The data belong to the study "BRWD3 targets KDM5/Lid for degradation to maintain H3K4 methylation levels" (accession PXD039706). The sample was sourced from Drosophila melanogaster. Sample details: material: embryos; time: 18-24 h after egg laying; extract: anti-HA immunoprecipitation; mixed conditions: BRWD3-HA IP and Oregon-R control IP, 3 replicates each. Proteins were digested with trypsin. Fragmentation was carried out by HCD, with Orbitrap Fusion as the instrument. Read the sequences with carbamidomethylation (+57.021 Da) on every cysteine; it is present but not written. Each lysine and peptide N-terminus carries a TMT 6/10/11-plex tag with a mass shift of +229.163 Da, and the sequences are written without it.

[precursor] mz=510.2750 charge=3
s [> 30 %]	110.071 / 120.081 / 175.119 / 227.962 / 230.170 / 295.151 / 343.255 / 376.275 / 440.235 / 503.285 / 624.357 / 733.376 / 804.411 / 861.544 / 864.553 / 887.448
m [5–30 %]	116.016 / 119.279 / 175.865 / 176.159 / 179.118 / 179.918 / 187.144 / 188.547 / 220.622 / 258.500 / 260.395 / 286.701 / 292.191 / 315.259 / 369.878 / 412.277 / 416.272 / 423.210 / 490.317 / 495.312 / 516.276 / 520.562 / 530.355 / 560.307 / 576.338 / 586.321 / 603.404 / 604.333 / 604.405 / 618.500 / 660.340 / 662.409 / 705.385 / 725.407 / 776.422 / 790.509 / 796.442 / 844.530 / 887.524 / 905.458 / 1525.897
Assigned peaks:
- Imm-H, 110.071
- y1, 175.119
- y4^2+, 220.622
- whole tag, 230.170
- y2-NH3, 295.151
- a1, 315.259
- b1, 343.255
- y4-NH3, 423.210
- y4, 440.235
- b2, 503.285
- a3, 576.338
- b3-H2O, 586.321
- b3, 604.333
- y6, 624.357
- a4, 705.385
- y7, 725.407
- b4, 733.376
- a5, 776.422
- y8, 796.442
- b5, 804.411
- b6-H2O, 887.448
- b6, 905.458
ID: ICTEATLAGAHR - very strong
Monoisotopic mass: 1527.8031 Da
Precursor error: +0.1 ppm
Bond coverage: 8 of 11
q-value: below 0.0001
From protein: GST-containing FLYWCH zinc-finger protein (gfzf, Q6NP69)
Position in protein: 207-218
Organism: Drosophila melanogaster
Measured neutral mass: 1527.803 Da
Order not shown by the fragments: L7-A8, G9-H11